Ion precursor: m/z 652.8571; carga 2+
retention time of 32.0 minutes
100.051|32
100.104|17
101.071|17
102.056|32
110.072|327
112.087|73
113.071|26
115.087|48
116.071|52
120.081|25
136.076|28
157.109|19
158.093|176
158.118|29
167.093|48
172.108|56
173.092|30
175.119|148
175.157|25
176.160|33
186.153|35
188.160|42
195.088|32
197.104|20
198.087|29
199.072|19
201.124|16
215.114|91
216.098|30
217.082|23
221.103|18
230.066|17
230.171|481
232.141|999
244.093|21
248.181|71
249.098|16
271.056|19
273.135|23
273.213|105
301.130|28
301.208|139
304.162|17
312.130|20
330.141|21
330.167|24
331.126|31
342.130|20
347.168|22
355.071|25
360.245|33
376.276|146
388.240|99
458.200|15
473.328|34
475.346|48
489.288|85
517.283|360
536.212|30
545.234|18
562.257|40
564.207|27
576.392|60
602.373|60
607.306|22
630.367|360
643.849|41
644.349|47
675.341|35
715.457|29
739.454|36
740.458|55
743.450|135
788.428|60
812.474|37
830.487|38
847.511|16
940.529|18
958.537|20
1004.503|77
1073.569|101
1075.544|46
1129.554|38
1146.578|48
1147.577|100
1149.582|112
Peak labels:
175.119 → y1 +R
232.141 → y2 +G
347.168 → y3 +D
562.257 → y5 +SQ
675.341 → y6 +L
788.428 → y7 +L
1004.503 → y9 +SE
301.208 → b1 +(+229.16)-A
388.240 → b2 +S
517.283 → b3 +E
630.367 → b4 +L
743.450 → b5 +L
830.487 → b6 +S
958.537 → b7 +Q
1073.569 → b8 +D
157.109 → y1-18
158.093 → y1-17
215.114 → y2-17
330.141 → y3-17
458.200 → y4-17
545.234 → y5-17
812.474 → b6-18
940.529 → b7-18
273.213 → a1
360.245 → a2
489.288 → a3
602.373 → a4
715.457 → a5
643.849 → precursor-18^2
198.087 → int. SQ-18
199.072 → int. SE-18
201.124 → int. LS
216.098 → int. SQ
217.082 → int. SE
244.093 → int. QD
330.167 → int. SEL
331.126 → int. SQD
101.071 → imm(Q)
102.056 → imm(E)
112.087 → imm(R-17)
230.171 → tag ion
644.349 → precursor-18^2 13C
Peptide: (+229.16)-ASELLSQDGR - very strong, 99%
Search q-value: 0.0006 | Species: Mus musculus | Order not fixed by the main ion series: none

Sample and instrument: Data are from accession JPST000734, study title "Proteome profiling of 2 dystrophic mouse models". The biological material was derived from Mus musculus. Conditions of this sample: strain: C57BL/6 background; material: tibialis anterior muscle; health: mixed: healthy and Duchenne muscular dystrophy models; time: 80 weeks of age; multiplexed genotypes: wild type, mdx, mdx52 (3 mice each); fraction: IEF fraction 32. Digestion was done with trypsin. Which instrument and fragmentation? Q Exactive and HCD.